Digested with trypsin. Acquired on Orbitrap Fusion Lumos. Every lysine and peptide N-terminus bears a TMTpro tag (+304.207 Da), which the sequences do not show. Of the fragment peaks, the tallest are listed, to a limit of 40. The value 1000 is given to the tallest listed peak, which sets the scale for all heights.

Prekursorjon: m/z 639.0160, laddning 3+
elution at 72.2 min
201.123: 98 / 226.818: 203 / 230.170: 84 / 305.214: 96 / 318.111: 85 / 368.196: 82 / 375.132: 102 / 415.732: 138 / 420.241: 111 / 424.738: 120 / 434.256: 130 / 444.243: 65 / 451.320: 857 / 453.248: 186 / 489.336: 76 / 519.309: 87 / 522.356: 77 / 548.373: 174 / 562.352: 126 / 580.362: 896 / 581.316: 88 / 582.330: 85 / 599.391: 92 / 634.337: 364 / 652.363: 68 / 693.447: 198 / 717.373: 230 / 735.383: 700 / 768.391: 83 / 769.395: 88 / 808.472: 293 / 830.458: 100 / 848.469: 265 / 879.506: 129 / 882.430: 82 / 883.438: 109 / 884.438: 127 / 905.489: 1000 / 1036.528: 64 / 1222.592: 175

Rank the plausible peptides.
DVDTLGMADIEK
Posterior probability: 0.99

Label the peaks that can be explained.
whole tag at 305.214, int. MAD at 318.111, int. GMAD at 375.132, b1 at 420.241, y1 at 451.320, b2 at 519.309, y2-H2O at 562.352, y2 at 580.362, b3 at 634.337, y3 at 693.447, b4-H2O at 717.373, b4 at 735.383, y4 at 808.472, b5-H2O at 830.458, b5 at 848.469, y5 at 879.506, b6 at 905.489, b7 at 1036.528, b9 at 1222.592

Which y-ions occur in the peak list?
y1, y2, y3, y4 and y5.

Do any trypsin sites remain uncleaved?
None.

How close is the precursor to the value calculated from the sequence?
Theoretical m/z = 639.0161, thus error = -0.2 ppm.